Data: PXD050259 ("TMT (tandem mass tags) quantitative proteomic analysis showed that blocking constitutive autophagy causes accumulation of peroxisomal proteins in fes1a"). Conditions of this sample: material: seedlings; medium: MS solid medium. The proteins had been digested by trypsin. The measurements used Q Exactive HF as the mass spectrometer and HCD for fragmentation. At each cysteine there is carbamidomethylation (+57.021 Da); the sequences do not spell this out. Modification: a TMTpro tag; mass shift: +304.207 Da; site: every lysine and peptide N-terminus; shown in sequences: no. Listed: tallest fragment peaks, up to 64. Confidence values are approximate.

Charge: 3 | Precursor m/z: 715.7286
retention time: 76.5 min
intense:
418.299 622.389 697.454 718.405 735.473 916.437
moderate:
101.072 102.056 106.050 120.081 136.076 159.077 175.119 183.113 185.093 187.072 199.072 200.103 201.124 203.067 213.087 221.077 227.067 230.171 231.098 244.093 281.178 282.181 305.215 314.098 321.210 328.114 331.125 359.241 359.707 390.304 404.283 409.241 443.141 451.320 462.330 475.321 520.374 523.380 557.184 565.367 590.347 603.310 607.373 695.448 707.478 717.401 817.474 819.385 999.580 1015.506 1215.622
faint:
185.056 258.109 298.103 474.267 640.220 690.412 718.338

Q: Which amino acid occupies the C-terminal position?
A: R, that is, arginine.

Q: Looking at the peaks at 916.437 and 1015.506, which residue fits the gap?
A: The spacing comes out at 99.069. That corresponds to valine (V), residue mass 99.068.

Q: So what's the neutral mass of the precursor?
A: Using (m/z − 1.00728) × 3, the mass is 2144.164 Da.

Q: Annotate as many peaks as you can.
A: y1 +R at 175.119 | y3 +AI at 359.241 | y4 +D at 474.267 | y5 +E at 603.310 | y6 +D at 718.338 | y7 +T at 819.385 | y8 +P at 916.437 | y9 +V at 1015.506 | y11 +SI at 1215.622 | b1 +V at 404.283 | b2 +A at 475.321 | b3 +D at 590.347 | b4 +Q at 718.405 | b5 +V at 817.474 | b7-H2O at 999.580 | a4 at 690.412 | imm(Q) at 101.072 | imm(E) at 102.056 | intact tag at 305.215

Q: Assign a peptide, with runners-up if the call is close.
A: VADQVLSIVPTDEDAIR
Confidence in the match: secure, 99%

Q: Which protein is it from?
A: Signal recognition particle subunit SRP72 (At1g67680, Q9FXD4), residues 42 to 58; the same sequence is also encoded elsewhere (other genes: 8).

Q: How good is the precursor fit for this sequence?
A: m/z (calc) = 715.7289; error = -0.5 ppm.